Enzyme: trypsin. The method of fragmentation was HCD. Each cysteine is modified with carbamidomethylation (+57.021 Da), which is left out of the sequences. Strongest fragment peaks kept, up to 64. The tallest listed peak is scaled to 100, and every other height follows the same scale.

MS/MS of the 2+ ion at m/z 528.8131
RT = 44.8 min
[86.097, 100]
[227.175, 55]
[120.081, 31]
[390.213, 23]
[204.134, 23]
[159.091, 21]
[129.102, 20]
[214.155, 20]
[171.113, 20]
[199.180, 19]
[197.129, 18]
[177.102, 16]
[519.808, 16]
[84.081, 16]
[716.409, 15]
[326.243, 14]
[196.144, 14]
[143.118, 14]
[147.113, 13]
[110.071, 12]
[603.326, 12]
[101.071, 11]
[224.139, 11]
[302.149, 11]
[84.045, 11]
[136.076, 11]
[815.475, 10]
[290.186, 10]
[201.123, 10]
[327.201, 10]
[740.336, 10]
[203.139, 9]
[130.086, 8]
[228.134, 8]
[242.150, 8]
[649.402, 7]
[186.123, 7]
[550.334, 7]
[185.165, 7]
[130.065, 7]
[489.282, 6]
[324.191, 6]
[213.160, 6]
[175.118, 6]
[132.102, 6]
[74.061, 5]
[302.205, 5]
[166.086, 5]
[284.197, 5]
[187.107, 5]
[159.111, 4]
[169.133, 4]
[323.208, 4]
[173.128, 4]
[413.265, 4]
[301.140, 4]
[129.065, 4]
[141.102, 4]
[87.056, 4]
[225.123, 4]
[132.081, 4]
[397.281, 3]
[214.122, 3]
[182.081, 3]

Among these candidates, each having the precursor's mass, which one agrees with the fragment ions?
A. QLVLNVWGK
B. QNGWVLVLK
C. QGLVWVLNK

A
Matches among the b and y ions: 8 for A, 1 for B and 1 for C.

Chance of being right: 0.99
Peaks accounted for: Imm-L/I 86.097, y3 390.213, y2 204.134, Imm-W 159.091, y1-H2O 129.102, a2 214.155, parent-H2O++ 519.808, Imm-K-NH3 84.081, y6 716.409, int(LVL) 326.243, y1 147.113, y5 603.326, a1 101.071, b2-H2O 224.139, Imm-Q-NH3 84.045, y7 815.475, int(VLN) 327.201, y1-NH3 130.086, int(LN) 228.134, b2 242.150, b6-H2O 649.402, y2-H2O 186.123, b5-H2O 550.334, int(LV-CO) 185.165, y4 489.282, b3-NH3 324.191, int(LV) 213.160, y2-NH3 187.107, b3-H2O 323.208, Imm-N 87.056, b2-NH3 225.123